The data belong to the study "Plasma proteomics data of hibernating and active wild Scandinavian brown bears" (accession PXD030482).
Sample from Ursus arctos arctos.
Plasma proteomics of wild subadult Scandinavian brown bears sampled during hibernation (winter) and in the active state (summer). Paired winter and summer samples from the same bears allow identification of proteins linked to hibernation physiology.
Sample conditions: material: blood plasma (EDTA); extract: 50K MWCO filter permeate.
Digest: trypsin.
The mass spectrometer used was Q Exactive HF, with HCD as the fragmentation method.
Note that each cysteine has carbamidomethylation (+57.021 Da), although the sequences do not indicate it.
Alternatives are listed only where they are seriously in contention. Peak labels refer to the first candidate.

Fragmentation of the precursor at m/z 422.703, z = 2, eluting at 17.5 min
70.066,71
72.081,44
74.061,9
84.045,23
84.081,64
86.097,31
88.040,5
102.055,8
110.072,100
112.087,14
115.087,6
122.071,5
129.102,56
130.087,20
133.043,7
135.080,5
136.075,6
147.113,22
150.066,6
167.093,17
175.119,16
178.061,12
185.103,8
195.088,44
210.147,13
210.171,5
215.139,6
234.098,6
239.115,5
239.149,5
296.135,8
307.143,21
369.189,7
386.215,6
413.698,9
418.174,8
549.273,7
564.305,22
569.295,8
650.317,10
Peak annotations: Imm-T at 74.061, Imm-E-H2O at 84.045, Imm-K-NH3 at 84.081, Imm-L/I at 86.097, Imm-E at 102.055, Imm-H at 110.072, y1-H2O at 129.102, y1-NH3 at 130.087, Imm-C(cam) at 133.043, y1 at 147.113, a2 at 167.093, b2 at 195.088, int TL at 215.139, int HT at 239.115, b3 at 296.135, y2 at 307.143, prec-H2O²⁺ at 413.698, y3-H2O at 418.174, y4 at 549.273, y5 at 650.317
Best hit: GHTLECK
Assignment confidence: very likely
Modifications: only the fixed ones; Chemical formula: C34H57N11O12S; Backbone bonds with an ion: 4 of 6; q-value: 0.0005; Protein match: Thiol proteinase inhibitor (KNG1, A0A384D9F9); Stretches of unproven order: G1-H2, L4-E5